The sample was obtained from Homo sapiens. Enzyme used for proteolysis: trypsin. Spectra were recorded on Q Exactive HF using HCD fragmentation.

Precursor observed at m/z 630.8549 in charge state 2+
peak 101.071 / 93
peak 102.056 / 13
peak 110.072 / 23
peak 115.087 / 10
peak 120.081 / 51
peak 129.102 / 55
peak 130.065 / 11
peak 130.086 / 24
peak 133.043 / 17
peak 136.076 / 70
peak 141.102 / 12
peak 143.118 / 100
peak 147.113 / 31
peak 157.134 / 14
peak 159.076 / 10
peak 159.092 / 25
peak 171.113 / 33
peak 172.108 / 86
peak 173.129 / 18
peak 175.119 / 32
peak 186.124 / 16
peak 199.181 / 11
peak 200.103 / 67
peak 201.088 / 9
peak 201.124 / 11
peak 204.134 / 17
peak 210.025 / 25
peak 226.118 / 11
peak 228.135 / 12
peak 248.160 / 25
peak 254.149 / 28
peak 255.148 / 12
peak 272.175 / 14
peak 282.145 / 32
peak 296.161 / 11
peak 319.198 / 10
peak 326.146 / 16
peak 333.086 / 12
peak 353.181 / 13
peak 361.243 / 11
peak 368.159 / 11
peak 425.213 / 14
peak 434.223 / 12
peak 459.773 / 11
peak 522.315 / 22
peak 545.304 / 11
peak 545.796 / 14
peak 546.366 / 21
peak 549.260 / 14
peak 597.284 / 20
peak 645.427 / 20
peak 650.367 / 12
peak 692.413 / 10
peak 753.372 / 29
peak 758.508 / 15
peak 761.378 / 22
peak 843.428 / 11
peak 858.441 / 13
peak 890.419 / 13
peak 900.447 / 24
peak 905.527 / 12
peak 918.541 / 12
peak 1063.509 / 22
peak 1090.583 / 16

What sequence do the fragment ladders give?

In neutral form, the 2+ precursor at m/z 630.8549 has a mass of 1259.695 Da.

For the y series, read from the C-terminus and start from water plus a proton (19.018):
y1 147.113: +128.095 = K
y2 248.160: +101.047 = T
y3 361.243: +113.083 = L/I
y4 546.366: +185.123 = K(+57.02)
y5 645.427: +99.061 = V
y6 758.508: +113.081 = L/I
y7 918.541: +160.033 = C(+57.02)
y9 1090.583: +172.042 = maybe D + G; order not shown
Delta (MH+ - last y): 170.12 = maybe A + V, or G + L/I; order not shown

Reading from the N-terminal end, the b series starts at a proton (1.007):
b2 171.113: +170.106 = maybe A + V, or G + L/I; order not shown
b3 228.135: +57.022 = G
b ion 900.447: +672.312 = a stretch that the mass alone does not identify
From the last b ion to the whole peptide (MH+, less water): 342.24 = a stretch that the mass alone does not identify

Given the precursor mass, the b ion at 228.135 and the y ion at 918.541 break bonds that are 115.03 apart: D

Result: (170.106 Da)GDC(cam)LVK(cam)LTK, incomplete where a mass is shown. Mass does not tell L from I, so L stands for either.

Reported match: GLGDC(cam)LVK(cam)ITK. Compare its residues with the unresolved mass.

170.106 Da is GL, whose residues add up to 170.106.
Whole peptide: calculated 1259.691 Da, measured 1259.695.

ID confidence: 0.90
Fragment assignments: 129.102 is y1-H2O; 130.086 is y1-NH3; 133.043 is C(cam) immonium; 143.118 is a2; 147.113 is y1; 171.113 is b2; 228.135 is b3; 248.160 is y2; 333.086 is internal-GDC(cam); 361.243 is y3; 459.773 is y7++; 545.796 is y9++; 546.366 is y4; 645.427 is y5; 758.508 is y6; 900.447 is b8; 918.541 is y7; 1090.583 is y9